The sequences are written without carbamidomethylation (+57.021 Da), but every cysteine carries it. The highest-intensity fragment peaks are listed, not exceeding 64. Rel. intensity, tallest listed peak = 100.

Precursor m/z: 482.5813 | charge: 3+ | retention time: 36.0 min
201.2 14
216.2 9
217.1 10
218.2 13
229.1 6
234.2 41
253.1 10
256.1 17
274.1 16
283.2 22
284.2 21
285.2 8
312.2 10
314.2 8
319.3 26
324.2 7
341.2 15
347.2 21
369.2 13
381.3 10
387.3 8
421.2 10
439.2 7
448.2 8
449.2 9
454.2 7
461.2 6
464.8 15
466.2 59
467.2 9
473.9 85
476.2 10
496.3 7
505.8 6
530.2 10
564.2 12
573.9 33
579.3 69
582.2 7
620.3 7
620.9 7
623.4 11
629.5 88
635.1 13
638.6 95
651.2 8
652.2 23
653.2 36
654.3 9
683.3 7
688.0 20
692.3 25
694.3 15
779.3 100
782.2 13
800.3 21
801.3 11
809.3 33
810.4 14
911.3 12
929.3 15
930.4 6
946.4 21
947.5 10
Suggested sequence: AVESLHDAFELSK
Certainty: 0.99
Chemical formula: C64H100N16O22
Calculated monoisotopic mass: 1444.7198 Da
Cleavages seen: 11 of 12
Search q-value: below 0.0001
Order not fixed by the main ion series: S12-K13
Fragment ions: 234.2 y2, 347.2 y3, 476.2 y4, 623.4 y5, 312.2 y5++, 694.3 y6, 809.3 y7, 946.4 y8, 473.9 y8++, 530.2 y9++, 573.9 y10++, 638.6 y11++, 688.0 y12++, 387.3 b4, 319.3 b6++, 217.1 y2-NH3, 929.3 y8-NH3, 464.8 y8-H2O++, 629.5 y11-H2O++, 369.2 b4-H2O, 810.4 y7 isotope, 930.4 y8-NH3 isotope, 947.5 y8 isotope

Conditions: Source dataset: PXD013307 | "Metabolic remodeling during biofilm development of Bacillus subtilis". The sample analysed here came from Bacillus subtilis subsp. subtilis NCIB 3610 = ATCC 6051 = DSM 10. Experimental condition: strain: NCIB 3610; material: pellicle biofilm cells; time: 28 h. Protease: trypsin. How were the ions fragmented? By HCD. MS2 resolution: low (0.5 m/z tolerance).